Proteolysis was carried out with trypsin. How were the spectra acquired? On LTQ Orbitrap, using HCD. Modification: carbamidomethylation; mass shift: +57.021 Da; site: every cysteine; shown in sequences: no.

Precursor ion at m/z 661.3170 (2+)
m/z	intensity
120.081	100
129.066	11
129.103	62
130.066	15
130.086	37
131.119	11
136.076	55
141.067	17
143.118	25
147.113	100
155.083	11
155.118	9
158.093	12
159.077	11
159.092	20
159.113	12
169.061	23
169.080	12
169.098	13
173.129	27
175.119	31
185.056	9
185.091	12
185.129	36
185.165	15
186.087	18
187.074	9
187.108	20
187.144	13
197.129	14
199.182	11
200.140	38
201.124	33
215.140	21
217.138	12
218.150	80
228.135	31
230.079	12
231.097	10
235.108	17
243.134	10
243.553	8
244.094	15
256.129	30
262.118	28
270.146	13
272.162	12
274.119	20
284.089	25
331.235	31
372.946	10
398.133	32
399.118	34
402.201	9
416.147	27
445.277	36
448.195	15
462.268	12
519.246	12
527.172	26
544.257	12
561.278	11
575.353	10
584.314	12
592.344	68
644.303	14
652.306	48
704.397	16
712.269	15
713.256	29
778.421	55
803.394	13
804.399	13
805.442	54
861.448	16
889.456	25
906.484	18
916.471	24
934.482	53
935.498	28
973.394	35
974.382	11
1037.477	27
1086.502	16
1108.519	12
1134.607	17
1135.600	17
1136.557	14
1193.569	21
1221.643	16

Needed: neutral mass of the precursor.
1320.619 Da, obtained as 2 × (m/z − 1.00728).

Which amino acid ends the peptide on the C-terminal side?
Lysine (K).

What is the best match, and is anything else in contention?
QGDDQWFNIAK (0.99)

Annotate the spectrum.
- y1+, 147.113
- y2+, 218.150
- y3+, 331.235
- y4+, 445.277
- y5+, 592.344
- y6+, 778.421
- y7+, 906.484
- y10+, 1193.569
- b2+, 186.087
- b4+, 416.147
- y1-H2O+, 129.103
- y1-NH3+, 130.086
- y2-H2O+, 200.140
- y2-NH3+, 201.124
- y7-NH3+, 889.456
- b2-NH3+, 169.061
- b3-NH3+, 284.089
- b4-H2O+, 398.133
- b4-NH3+, 399.118
- b5-NH3+, 527.172
- b6-H2O+, 712.269
- b6-NH3+, 713.256
- b8-H2O+, 973.394
- a2+, 158.093
- prec-H2O++, 652.306
- internal-IA, 185.129
- internal-NI, 228.135
- internal-DQ, 244.094
- internal-FN, 262.118
- internal-WFN, 448.195
- immonium F, 120.081
- immonium W, 159.092

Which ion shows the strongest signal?
m/z 120.081 is assigned as immonium F, that is, the immonium ion of phenylalanine.